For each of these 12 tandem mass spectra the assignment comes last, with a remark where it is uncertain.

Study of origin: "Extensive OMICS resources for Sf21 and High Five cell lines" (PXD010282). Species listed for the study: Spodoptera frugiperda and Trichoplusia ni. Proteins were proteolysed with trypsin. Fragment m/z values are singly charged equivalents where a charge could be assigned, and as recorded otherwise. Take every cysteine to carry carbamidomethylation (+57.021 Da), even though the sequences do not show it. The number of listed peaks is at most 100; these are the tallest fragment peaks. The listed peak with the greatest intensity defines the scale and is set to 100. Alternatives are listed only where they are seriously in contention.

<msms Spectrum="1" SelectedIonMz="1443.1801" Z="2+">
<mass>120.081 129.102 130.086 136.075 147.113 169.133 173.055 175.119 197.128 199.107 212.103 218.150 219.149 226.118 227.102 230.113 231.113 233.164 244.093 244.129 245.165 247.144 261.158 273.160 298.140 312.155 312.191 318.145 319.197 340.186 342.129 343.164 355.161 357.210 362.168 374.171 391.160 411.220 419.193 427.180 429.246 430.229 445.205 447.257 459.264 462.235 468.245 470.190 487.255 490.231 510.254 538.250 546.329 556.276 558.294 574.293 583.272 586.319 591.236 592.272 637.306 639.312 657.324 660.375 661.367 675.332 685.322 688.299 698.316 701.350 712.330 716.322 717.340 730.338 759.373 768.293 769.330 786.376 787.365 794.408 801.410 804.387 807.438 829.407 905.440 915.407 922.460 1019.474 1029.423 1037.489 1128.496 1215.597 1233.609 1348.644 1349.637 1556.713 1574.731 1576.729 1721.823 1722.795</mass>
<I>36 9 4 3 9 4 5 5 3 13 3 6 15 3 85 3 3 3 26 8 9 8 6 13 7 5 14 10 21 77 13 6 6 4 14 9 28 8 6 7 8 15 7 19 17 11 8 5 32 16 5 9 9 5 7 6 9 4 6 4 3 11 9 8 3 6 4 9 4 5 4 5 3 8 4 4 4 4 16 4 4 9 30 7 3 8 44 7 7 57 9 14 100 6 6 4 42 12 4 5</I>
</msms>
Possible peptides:
* FVDGAPEIFSTFPEDPVN[Deamidated]DFNVQTAK (99%)
Ions assigned:
120.081 → F immonium
129.102 → y1-H2O
130.086 → y1-NH3
147.113 → y1
169.133 → int. PV-CO
173.055 → int. DG
197.128 → int. PV
199.107 → int. PE-CO
212.103 → int. QT-H2O
218.150 → y2
219.149 → a2
226.118 → int. GAP
227.102 → int. PE
230.113 → int. QT
233.164 → int. IF-CO
244.093 → int. DGA
247.144 → b2
261.158 → int. IF
298.140 → int. APE
312.155 → int. DPV
319.197 → y3
340.186 → int. PEI
342.129 → int. PED
355.161 → int. GAPE
362.168 → b3
374.171 → int. FPE
411.220 → int. APEI
419.193 → b4
427.180 → int. DPVN[Deamidated]
429.246 → y4-H2O
430.229 → y4-NH3
447.257 → y4
462.235 → a5
487.255 → int. PEIF
490.231 → b5
538.250 → int. PEDPV
546.329 → y5
660.375 → y6
675.332 → int. PEIFST
698.316 → b7-H2O
716.322 → b7
730.338 → y13-H2O^2
801.410 → a8
807.438 → y7
829.407 → b8
905.440 → y8-NH3
922.460 → y8
1019.474 → y9-H2O
1037.489 → y9
1215.597 → y11-H2O
1233.609 → y11
1348.644 → y12
1349.637 → y12 M+1
1556.713 → y14-H2O
1574.731 → y14
1721.823 → y15

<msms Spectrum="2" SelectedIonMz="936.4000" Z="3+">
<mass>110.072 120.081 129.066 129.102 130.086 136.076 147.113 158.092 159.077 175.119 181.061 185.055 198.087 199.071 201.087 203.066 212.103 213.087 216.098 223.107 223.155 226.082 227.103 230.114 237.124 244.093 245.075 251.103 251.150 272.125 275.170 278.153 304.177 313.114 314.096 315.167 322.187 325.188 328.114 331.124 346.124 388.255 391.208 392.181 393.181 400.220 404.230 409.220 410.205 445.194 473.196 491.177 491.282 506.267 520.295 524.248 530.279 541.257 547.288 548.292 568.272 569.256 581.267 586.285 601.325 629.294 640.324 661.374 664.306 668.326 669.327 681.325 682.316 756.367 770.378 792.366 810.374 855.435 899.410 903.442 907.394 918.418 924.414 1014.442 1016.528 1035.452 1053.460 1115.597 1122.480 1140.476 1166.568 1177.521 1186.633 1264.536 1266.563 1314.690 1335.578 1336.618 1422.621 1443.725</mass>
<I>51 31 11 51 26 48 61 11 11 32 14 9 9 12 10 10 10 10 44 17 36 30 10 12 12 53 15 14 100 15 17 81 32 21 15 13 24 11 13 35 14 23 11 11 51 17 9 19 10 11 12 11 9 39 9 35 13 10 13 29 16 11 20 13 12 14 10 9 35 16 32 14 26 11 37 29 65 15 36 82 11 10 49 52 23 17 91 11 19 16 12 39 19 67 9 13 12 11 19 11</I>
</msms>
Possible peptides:
* HLASN[Deamidated]GTQNESQDSASYDETYLDMK via the M+2 peak (90%)
Ions assigned:
110.072 → H immonium
129.102 → y1-H2O
130.086 → y1-NH3
136.076 → Y immonium
147.113 → y1
159.077 → int. AS
185.055 → int. SN[Deamidated]-H2O
198.087 → int. SQ-H2O
203.066 → int. SN[Deamidated]
212.103 → int. TQ-H2O
216.098 → int. SQ
223.107 → int. SY-CO
223.155 → a2
226.082 → int. NE-H2O
230.114 → int. TQ
244.093 → int. NE
245.075 → int. DE
251.103 → int. SY
251.150 → b2
278.153 → y2
304.177 → b3-H2O
313.114 → int. NES-H2O
322.187 → b3
328.114 → int. DET-H2O
331.124 → int. NES
346.124 → int. DET
391.208 → b4-H2O
392.181 → int. YLD
393.181 → y3
409.220 → b4
473.196 → int. TQNE
506.267 → y4
524.248 → b5
581.267 → b6
664.306 → b7-H2O
669.327 → y5
682.316 → b7
770.378 → y6
792.366 → b8-H2O
810.374 → b8
899.410 → y7
907.394 → b9-NH3
924.414 → b9
1014.442 → y8
1035.452 → b10-H2O
1053.460 → b10
1122.480 → b11-H2O
1177.521 → y9
1264.536 → y10
1335.578 → y11
1422.621 → y12

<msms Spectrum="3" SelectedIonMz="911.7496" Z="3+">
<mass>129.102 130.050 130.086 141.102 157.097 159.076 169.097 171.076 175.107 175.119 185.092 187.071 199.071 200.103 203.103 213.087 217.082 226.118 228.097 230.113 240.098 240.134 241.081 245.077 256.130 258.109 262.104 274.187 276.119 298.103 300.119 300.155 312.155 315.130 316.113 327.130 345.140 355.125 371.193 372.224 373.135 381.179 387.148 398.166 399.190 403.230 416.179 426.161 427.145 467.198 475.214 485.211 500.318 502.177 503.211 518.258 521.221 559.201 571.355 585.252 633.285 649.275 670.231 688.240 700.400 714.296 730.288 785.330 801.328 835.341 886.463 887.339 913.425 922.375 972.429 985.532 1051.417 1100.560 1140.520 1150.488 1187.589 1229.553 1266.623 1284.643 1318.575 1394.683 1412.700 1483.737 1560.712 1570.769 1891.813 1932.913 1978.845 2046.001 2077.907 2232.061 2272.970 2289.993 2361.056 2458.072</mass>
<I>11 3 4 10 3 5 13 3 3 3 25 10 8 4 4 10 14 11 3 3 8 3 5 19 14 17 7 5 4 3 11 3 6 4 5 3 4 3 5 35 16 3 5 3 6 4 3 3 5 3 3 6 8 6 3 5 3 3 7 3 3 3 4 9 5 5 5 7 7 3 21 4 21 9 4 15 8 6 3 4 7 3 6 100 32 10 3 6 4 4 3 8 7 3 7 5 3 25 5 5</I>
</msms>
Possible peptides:
* TTAPAPDVSSEDNKPAVESSDDDEVR via the M+2 peak (99%)
Ions assigned:
175.107 → a2
175.119 → y1
185.092 → b2-H2O
203.103 → b2
240.134 → int. APA
256.130 → b3-H2O
274.187 → y2
300.155 → int. AVE
312.155 → int. PDV
371.193 → b4
381.179 → int. PAPD
399.190 → int. PDVS
403.230 → y3
518.258 → y4
633.285 → y5
835.341 → y7
922.375 → y8
1051.417 → y9
1150.488 → y10
1229.553 → y23^2
1318.575 → y12
1560.712 → y14
1891.813 → y17
1978.845 → y18
2077.907 → y19
2272.970 → y21-NH3
2289.993 → y21
Likely interfering peptide: NEQEGEISSTSSAQPSDVGEEAKPQK [z=3] - y3 372.224, y4 500.318, y5 571.355, y6 700.400, y8 886.463, y9 985.532, y10 1100.560, y11 1187.589, y12 1284.643, y13 1412.700, y14 1483.737, y15 1570.769, y19 1932.913, y20 2046.001, y22 2232.061, b24 2458.072

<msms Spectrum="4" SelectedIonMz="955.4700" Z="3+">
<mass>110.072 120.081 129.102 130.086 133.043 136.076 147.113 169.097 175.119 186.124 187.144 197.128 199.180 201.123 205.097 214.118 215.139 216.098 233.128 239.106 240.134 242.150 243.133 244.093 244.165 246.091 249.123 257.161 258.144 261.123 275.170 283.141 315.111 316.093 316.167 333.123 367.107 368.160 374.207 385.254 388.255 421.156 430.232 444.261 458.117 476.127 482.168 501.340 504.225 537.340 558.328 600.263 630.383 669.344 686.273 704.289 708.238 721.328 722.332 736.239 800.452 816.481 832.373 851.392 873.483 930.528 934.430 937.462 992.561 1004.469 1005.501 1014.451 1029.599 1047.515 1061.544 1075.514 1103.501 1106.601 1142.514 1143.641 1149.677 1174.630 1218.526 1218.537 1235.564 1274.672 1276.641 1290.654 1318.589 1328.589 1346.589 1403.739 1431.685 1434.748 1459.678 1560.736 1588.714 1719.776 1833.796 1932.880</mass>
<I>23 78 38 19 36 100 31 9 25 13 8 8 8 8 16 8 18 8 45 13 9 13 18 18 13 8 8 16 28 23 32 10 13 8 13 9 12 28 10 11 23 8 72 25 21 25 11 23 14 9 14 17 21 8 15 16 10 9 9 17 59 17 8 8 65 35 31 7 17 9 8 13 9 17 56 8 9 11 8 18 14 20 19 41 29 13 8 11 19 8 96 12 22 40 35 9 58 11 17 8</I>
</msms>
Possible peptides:
* FGYFSQHHVDQLEMNVNSVELLQK via the M+2 peak (99%)
Ions assigned:
110.072 → H immonium
120.081 → F immonium
129.102 → y1-H2O
130.086 → y1-NH3
136.076 → Y immonium
147.113 → y1
205.097 → b2
257.161 → y2-H2O
258.144 → y2-NH3
275.170 → y2
368.160 → b3
388.255 → y3
501.340 → y4
630.383 → y5
721.328 → b12-H2O^2
816.481 → y7
930.528 → y8
1029.599 → y9
1075.514 → a9
1103.501 → b9
1143.641 → y10
1218.537 → b10
1274.672 → y11
1318.589 → a11
1328.589 → b11-H2O
1346.589 → b11
1403.739 → y12
1431.685 → a12
1459.678 → b12
1588.714 → b13
1719.776 → b14
1833.796 → b15
1932.880 → b16

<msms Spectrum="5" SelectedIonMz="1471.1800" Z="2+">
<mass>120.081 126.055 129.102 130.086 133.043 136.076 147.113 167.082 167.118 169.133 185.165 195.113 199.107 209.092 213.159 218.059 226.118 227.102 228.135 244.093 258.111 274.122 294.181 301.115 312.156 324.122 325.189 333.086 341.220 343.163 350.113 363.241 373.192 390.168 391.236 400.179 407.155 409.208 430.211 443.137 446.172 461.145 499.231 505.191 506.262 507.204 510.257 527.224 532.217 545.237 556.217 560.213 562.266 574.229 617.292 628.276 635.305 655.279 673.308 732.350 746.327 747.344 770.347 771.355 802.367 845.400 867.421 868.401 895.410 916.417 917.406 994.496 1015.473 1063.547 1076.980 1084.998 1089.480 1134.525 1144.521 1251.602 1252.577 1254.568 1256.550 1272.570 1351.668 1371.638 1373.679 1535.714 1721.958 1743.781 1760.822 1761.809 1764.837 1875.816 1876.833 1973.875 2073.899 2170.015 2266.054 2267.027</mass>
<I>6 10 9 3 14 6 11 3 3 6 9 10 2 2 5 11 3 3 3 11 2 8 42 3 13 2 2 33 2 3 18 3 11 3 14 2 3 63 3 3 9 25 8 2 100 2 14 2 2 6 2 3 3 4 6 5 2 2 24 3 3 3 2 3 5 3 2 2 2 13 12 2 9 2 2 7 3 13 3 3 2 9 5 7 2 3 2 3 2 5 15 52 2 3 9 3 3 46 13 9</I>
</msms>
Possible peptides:
* VLCGDQPPPVDPEYVQEVNEYTDFK via the M+3 peak (99%)
Ions assigned:
120.081 → F immonium
129.102 → y1-H2O
130.086 → y1-NH3
133.043 → C(cam) immonium
136.076 → Y immonium
147.113 → y1
185.165 → a2
213.159 → b2
294.181 → y2
301.115 → int. GDQ
312.156 → int. PVD
333.086 → int. CGD
343.163 → int. EVN
373.192 → b3
390.168 → int. PEY
391.236 → int. PPPV
407.155 → int. NEY
409.208 → y3
430.211 → b4
446.172 → int. LCGD
461.145 → int. CGDQ
505.191 → int. DPEY
506.262 → int. PPPVD
510.257 → y4
527.224 → b5-H2O
545.237 → b5
617.292 → int. PEYVQ
635.305 → int. PPVDPE
655.279 → b6-H2O
673.308 → b6
770.347 → b7
771.355 → b7 M+1
802.367 → y6
916.417 → y7
1015.473 → y8
1084.998 → y18^2
1144.521 → y9
1254.568 → y10-H2O
1272.570 → y10
1371.638 → y11
1743.781 → y14-NH3
1760.822 → y14
1875.816 → y15
1876.833 → y15 M+1
2266.054 → b20

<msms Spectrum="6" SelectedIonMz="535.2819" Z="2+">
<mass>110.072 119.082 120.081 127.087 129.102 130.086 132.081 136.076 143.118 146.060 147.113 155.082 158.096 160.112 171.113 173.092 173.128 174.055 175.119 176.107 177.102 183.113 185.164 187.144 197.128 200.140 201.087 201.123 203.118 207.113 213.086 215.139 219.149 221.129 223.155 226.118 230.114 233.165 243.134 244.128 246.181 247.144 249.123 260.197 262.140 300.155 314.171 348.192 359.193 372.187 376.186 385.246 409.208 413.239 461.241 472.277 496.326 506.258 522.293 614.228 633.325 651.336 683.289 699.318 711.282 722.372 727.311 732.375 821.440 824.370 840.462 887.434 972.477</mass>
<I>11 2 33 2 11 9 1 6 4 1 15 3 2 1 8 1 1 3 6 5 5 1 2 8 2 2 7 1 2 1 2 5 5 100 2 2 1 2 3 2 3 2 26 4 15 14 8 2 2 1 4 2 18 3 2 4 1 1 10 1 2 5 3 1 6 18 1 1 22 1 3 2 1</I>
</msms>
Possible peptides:
* TFVAELFDK (99%)
Ions assigned:
120.081 → F immonium
129.102 → y1-H2O
130.086 → y1-NH3
143.118 → int. VA-CO
147.113 → y1
171.113 → int. VA
173.092 → int. AE-CO
201.087 → int. AE
215.139 → int. EL-CO
219.149 → int. FV-CO
221.129 → a2
243.134 → int. EL
244.128 → y2-H2O
247.144 → int. FV
249.123 → b2
262.140 → y2
300.155 → int. VAE
314.171 → int. AEL
348.192 → b3
376.186 → int. LFD
409.208 → y3
413.239 → int. VAEL
461.241 → int. AELF
522.293 → y4
633.325 → y5-H2O
651.336 → y5
722.372 → y6
821.440 → y7

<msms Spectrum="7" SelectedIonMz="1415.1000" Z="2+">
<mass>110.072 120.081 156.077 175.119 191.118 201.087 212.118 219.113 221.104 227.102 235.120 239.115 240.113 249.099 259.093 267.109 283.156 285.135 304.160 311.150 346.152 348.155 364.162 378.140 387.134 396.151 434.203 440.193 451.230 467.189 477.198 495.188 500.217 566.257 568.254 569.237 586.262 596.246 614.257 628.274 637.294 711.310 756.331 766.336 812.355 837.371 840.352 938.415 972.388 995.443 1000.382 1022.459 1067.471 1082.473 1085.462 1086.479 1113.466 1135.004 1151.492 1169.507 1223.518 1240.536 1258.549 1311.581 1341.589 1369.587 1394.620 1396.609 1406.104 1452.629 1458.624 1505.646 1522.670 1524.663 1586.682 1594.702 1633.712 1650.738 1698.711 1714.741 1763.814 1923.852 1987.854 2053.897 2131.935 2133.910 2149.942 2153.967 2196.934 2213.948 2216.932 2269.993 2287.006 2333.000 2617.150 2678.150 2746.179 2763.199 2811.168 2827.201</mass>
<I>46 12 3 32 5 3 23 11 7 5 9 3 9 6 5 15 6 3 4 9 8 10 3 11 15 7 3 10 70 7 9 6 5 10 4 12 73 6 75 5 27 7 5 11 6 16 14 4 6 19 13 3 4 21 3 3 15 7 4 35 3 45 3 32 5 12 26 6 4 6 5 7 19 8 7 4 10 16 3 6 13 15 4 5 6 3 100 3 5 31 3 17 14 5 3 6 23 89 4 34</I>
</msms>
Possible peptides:
* FAEEHPECLQQM[Oxidation]AASSGTAEADFER via the M+2 peak (99%)
Ions assigned:
110.072 → H immonium
120.081 → F immonium
175.119 → y1
191.118 → a2
201.087 → int. AE
219.113 → b2
227.102 → int. PE
235.120 → int. HP
239.115 → int. EH-CO
249.099 → int. EH-H2O
259.093 → int. EE
267.109 → int. EH
304.160 → y2
346.152 → int. EHP-H2O
348.155 → b3
364.162 → int. EHP
378.140 → int. EEH-H2O
387.134 → int. PEC
396.151 → int. EEH
434.203 → y3-NH3
451.230 → y3
467.189 → int. AEEH
477.198 → b4
500.217 → int. PECL
566.257 → y4
586.262 → a5
596.246 → b5-H2O
614.257 → b5
628.274 → int. PECLQ
637.294 → y5
711.310 → b6
756.331 → int. PECLQQ
766.336 → y6
812.355 → a7
837.371 → y7
840.352 → b7
938.415 → y8
972.388 → a8
995.443 → y9
1000.382 → b8
1082.473 → y10
1113.466 → b9
1151.492 → y11-H2O
1169.507 → y11
1223.518 → b10-H2O
1240.536 → y12
1311.581 → y13
1341.589 → a11
1369.587 → b11
1394.620 → y14-CH4SO
1452.629 → b12-CH4SO
1458.624 → y14
1522.670 → y15-CH4SO
1586.682 → y15
1594.702 → b14-CH4SO
1650.738 → y16-CH4SO
1714.741 → y16
1763.814 → y17-CH4SO
1923.852 → y18-CH4SO
1987.854 → y18
2149.942 → y20-CH4SO
2196.934 → y20-NH3
2213.948 → y20
2287.006 → y21-CH4SO
2333.000 → y21-H2O
2827.201 → precursor

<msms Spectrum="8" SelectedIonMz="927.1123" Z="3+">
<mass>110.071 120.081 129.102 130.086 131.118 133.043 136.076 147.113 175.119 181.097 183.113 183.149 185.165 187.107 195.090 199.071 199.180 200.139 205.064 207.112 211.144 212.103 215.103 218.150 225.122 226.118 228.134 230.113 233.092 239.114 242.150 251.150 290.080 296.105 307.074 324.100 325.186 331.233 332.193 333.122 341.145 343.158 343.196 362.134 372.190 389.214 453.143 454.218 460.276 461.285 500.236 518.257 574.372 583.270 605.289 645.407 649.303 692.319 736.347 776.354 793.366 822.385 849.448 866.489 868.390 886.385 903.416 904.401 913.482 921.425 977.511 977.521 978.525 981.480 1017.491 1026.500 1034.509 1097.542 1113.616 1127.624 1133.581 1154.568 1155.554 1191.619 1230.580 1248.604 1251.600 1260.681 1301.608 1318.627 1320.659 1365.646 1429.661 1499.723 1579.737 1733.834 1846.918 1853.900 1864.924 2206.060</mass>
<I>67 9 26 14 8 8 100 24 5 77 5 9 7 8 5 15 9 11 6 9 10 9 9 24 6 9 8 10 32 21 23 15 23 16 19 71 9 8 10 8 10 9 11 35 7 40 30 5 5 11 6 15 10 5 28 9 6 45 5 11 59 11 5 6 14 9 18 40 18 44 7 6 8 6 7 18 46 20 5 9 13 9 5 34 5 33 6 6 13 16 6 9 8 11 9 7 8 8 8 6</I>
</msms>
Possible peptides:
* YCEPLLHLAGM[Oxidation]QVDVIQTSSEGNAK via the M+3 peak (80%)
* YCEPLLHLAGM[Oxidation]Q[Deamidated]VDVIQTSSEGNAK via the M+2 peak (10%)
The extra dalton could be deamidation or an isotope peak.
Ions assigned for the first candidate:
110.071 → H immonium
129.102 → y1-H2O
130.086 → y1-NH3
133.043 → C(cam) immonium
136.076 → Y immonium
147.113 → y1
183.149 → int. PL-CO
187.107 → int. VD-CO
200.139 → y2-H2O
205.064 → int. GM[Oxidation]
211.144 → int. PL
212.103 → int. QT-H2O
215.103 → int. VD
218.150 → y2
228.134 → int. QV
230.113 → int. QT
242.150 → int. IQ
251.150 → int. LH
290.080 → int. CE
296.105 → a2
324.100 → b2
325.186 → int. IQT-H2O
332.193 → y3
333.122 → int. GM[Oxidation]Q
343.158 → int. QVD
343.196 → int. IQT
372.190 → y4-NH3
389.214 → y4
453.143 → b3
461.285 → int. PLLH
518.257 → y5
574.372 → int. PLLHL
605.289 → y6
645.407 → int. PLLHLA
692.319 → y7
793.366 → y8
822.385 → b14^2
903.416 → y9-H2O
904.401 → y9-NH3
921.425 → y9
1017.491 → y10-NH3
1026.500 → b8
1034.509 → y10
1097.542 → b9
1133.581 → y11
1154.568 → b10
1248.604 → y12
1301.608 → b11
1429.661 → b12

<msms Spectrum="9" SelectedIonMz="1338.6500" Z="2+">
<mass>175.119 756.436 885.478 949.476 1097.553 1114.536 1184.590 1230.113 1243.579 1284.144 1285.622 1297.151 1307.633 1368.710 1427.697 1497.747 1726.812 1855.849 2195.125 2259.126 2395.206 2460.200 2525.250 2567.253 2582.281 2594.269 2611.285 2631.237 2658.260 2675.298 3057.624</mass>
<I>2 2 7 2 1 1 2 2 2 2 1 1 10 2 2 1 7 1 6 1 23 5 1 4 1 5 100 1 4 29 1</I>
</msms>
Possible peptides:
* TDAEAVLREEEAISPDELSVAQM[Oxidation]R via the M+1 peak (90%)
Ions assigned:
175.119 → y1
756.436 → y7-CH4SO
885.478 → y8-CH4SO
949.476 → y8
1097.553 → y10-CH4SO
1114.536 → b10
1184.590 → y11-CH4SO
1230.113 → y22^2
1243.579 → b11
1368.710 → y13-CH4SO
1427.697 → b13
1497.747 → y14-CH4SO
1726.812 → b16
1855.849 → b17
2195.125 → y20-CH4SO
2259.126 → y20
2395.206 → y22-CH4SO

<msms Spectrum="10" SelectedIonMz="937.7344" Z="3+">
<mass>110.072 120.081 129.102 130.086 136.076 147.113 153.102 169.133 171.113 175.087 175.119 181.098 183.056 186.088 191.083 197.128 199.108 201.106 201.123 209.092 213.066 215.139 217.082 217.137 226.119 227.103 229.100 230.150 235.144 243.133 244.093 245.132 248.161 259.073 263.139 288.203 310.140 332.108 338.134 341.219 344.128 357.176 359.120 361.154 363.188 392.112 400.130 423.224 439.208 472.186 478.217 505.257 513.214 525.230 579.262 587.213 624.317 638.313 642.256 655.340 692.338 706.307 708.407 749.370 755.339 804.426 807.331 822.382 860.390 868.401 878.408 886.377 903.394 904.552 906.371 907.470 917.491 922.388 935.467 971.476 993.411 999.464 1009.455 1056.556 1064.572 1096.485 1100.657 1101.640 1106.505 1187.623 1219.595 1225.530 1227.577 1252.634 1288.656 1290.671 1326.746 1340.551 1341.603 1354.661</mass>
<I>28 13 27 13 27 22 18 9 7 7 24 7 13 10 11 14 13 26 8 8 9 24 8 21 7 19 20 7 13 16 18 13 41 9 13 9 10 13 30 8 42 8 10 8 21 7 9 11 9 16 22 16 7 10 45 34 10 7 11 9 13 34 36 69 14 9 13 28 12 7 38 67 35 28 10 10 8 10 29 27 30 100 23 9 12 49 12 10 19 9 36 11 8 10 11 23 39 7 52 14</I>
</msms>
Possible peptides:
* MLLEHM[Oxidation]DIPMDQDESMEGLTDDTK via the M+1 peak (99%)
Ions assigned:
110.072 → H immonium
129.102 → y1-H2O
130.086 → y1-NH3
147.113 → y1
217.137 → a2
230.150 → y2-H2O
245.132 → b2
248.161 → y2
332.108 → int. DES
344.128 → int. PMD
359.120 → int. DQD
363.188 → y3
400.130 → int. HM[Oxidation]D
472.186 → int. PMDQ
478.217 → y4
513.214 → int. HM[Oxidation]DI
579.262 → y5
587.213 → int. PMDQD
624.317 → b5
749.370 → y7
822.382 → b7-CH4SO
878.408 → y8
886.377 → b7
906.371 → y16^2
935.467 → b8-CH4SO
971.476 → a8
999.464 → b8
1009.455 → y9
1096.485 → y10
1225.530 → y11
1340.551 → y12

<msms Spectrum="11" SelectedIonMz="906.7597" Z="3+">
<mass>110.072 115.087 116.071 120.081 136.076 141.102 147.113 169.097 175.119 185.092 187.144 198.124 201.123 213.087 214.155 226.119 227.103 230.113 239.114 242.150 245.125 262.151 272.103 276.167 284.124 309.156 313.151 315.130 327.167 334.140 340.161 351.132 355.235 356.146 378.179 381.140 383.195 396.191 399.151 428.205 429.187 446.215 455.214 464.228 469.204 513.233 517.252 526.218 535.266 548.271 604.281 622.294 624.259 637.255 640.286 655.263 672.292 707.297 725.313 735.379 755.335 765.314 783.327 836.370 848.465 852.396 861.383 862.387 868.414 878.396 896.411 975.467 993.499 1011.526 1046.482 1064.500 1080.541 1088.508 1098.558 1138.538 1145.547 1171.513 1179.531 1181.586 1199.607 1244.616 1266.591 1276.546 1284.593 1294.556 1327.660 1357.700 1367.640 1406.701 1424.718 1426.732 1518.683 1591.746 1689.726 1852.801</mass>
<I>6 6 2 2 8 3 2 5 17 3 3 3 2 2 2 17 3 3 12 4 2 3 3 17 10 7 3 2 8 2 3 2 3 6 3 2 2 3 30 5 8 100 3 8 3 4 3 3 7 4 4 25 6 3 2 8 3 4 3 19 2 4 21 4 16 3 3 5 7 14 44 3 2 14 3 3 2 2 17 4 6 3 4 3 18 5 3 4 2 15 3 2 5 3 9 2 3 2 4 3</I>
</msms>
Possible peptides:
* THTEGEQLPADDPQTSYLISAW[Oxidation]SR (90%)
Ions assigned:
110.072 → H immonium
136.076 → Y immonium
141.102 → int. PA-CO
169.097 → int. PA
175.119 → y1
185.092 → int. DP-CO
198.124 → int. PQ-CO
201.123 → int. IS
213.087 → int. DP
214.155 → int. QL-CO
226.119 → int. PQ
230.113 → int. QT
239.114 → b2
242.150 → int. QL
245.125 → y2-NH3
262.151 → y2
284.124 → int. PAD
309.156 → int. PQT-H2O
315.130 → int. GEQ
327.167 → int. PQT
340.161 → b3
399.151 → int. PADD
446.215 → y3-H2O
464.228 → y3
469.204 → b4
517.252 → y4-H2O
535.266 → y4
604.281 → y5-H2O
622.294 → y5
624.259 → int. PADDPQ
637.255 → b6-H2O
655.263 → b6
735.379 → y6
755.335 → a7
765.314 → b7-H2O
783.327 → b7
848.465 → y7
868.414 → a8
878.396 → b8-H2O
896.411 → b8
1011.526 → y8
1046.482 → b10-H2O
1064.500 → b10
1080.541 → y9-H2O
1088.508 → y19-NH3^2
1098.558 → y9
1179.531 → b11
1181.586 → y10-H2O
1199.607 → y10
1276.546 → b12-H2O
1294.556 → b12
1327.660 → y11
1406.701 → y12-H2O
1424.718 → y12
1689.726 → b16-H2O
1852.801 → b17-H2O

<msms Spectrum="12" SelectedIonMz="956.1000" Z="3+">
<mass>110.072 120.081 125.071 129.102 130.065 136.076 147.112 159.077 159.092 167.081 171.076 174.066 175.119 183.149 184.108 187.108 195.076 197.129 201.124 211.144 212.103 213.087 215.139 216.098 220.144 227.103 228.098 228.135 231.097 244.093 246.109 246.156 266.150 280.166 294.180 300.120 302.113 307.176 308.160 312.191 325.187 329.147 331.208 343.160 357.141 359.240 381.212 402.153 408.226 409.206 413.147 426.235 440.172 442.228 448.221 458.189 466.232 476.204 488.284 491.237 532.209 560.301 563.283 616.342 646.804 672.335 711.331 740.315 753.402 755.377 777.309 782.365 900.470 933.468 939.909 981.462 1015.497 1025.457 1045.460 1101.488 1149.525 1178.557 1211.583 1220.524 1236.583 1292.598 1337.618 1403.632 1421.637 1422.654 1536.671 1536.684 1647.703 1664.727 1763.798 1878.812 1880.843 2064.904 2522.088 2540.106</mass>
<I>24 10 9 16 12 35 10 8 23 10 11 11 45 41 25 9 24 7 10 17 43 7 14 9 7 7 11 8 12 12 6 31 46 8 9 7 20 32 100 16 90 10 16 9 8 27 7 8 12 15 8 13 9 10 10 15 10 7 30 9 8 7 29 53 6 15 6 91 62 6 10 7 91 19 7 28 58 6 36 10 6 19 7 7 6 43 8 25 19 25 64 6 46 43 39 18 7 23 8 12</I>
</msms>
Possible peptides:
* NPITGSTEWDVQDENYDFHQEIAR via the M+2 peak (99%)
Ions assigned:
110.072 → H immonium
120.081 → F immonium
136.076 → Y immonium
159.077 → int. TG
159.092 → W immonium
175.119 → y1
183.149 → int. PI-CO
184.108 → a2
195.076 → b2-NH3
197.129 → int. IT-H2O
211.144 → int. PI
212.103 → b2
213.087 → int. TE-H2O
215.139 → int. IT
216.098 → int. QD-CO
228.098 → int. TGS-H2O
228.135 → int. VQ
231.097 → int. TE
244.093 → int. QD
246.109 → int. TGS
246.156 → y2
294.180 → int. PIT-H2O
302.113 → int. WD
307.176 → b3-H2O
308.160 → b3-NH3
312.191 → int. PIT
325.187 → b3
343.160 → int. DVQ
359.240 → y3
408.226 → b4-H2O
409.206 → b4-NH3
426.235 → b4
442.228 → y7-NH3^2
458.189 → int. DVQD
466.232 → b5-NH3
488.284 → y4
616.342 → y5
646.804 → y10^2
711.331 → y11^2
753.402 → y6
782.365 → b8-H2O
900.470 → y7
939.909 → y15^2
1015.497 → y8
1101.488 → b10
1178.557 → y9
1292.598 → y10
1403.632 → y11-H2O
1421.637 → y11
1536.671 → y12
1647.703 → y13-NH3
1664.727 → y13
1763.798 → y14
1878.812 → y15
2064.904 → y16
2522.088 → y21-H2O
2540.106 → y21